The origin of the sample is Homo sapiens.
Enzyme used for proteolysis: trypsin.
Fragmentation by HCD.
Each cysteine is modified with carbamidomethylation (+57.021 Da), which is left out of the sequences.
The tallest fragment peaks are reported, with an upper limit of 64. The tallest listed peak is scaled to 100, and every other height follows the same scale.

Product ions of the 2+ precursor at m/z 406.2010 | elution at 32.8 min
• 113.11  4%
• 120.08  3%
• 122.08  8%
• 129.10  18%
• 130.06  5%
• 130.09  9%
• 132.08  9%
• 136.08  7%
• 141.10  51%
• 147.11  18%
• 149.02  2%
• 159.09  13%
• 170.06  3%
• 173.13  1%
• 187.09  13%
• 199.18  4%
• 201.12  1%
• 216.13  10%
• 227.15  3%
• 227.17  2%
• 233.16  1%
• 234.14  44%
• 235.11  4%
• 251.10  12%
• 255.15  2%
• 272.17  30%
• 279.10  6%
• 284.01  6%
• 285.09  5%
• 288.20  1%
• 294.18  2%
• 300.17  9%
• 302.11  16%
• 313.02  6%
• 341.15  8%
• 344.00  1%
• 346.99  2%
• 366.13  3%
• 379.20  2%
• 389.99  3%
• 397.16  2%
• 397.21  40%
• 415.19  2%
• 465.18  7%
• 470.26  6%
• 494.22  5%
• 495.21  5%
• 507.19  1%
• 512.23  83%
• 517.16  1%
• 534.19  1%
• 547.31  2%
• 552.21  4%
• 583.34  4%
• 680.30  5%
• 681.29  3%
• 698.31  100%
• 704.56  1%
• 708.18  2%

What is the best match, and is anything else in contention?
#1 LWDYSK	99%

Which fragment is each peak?
129.10 (y1-H2O) | 130.09 (y1-NH3) | 136.08 (imm Y) | 147.11 (y1) | 159.09 (imm W) | 216.13 (y2-H2O) | 234.14 (y2) | 251.10 (internal-YS) | 272.17 (a2) | 279.10 (internal-DY) | 300.17 (b2) | 302.11 (internal-WD) | 341.15 (y5-NH3++) | 366.13 (internal-DYS) | 379.20 (y3-H2O) | 397.21 (y3) | 415.19 (b3) | 465.18 (internal-WDY) | 494.22 (y4-H2O) | 495.21 (y4-NH3) | 512.23 (y4) | 552.21 (internal-WDYS) | 680.30 (y5-H2O) | 681.29 (y5-NH3) | 698.31 (y5)

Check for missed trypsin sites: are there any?
Count: 0.

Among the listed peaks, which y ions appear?
y1, y2, y3, y4 and y5.

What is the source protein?
WD repeat-containing protein 5 (WDR5, P61964), residues 240 to 245.